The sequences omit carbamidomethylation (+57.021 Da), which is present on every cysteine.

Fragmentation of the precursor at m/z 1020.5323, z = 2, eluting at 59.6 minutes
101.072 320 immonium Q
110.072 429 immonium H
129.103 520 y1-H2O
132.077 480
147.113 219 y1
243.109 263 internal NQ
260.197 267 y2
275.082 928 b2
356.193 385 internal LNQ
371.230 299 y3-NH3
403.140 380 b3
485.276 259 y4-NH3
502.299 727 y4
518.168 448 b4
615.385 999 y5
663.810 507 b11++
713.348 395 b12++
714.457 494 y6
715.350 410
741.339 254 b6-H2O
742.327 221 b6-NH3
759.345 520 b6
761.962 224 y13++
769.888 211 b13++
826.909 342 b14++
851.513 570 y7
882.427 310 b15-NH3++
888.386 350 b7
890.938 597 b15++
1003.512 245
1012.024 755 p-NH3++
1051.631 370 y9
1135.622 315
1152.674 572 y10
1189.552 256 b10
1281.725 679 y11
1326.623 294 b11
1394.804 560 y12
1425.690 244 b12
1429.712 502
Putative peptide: NCQDKLETSLHVLNQIK (prob. 99%)
PTMs: only the fixed ones
Error: +1.5 ppm
Explained intensity: 89%
Backbone bonds with an ion: 14 of 16
Protein: Nesprin-2 (SYNE2, Q8WXH0)
Location: 3153-3169
Organism: Homo sapiens
Residues whose order the peaks leave open: N1-C2, S9-L10

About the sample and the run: Taxonomy: Homo sapiens. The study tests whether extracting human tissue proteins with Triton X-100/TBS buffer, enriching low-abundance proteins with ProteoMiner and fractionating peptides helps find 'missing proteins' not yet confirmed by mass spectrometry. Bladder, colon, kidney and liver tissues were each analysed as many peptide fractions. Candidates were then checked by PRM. The sample: material: kidney tissue; method: LC-MS/MS, Q Exactive HF. Cleaved with trypsin. Fragmentation was carried out by HCD.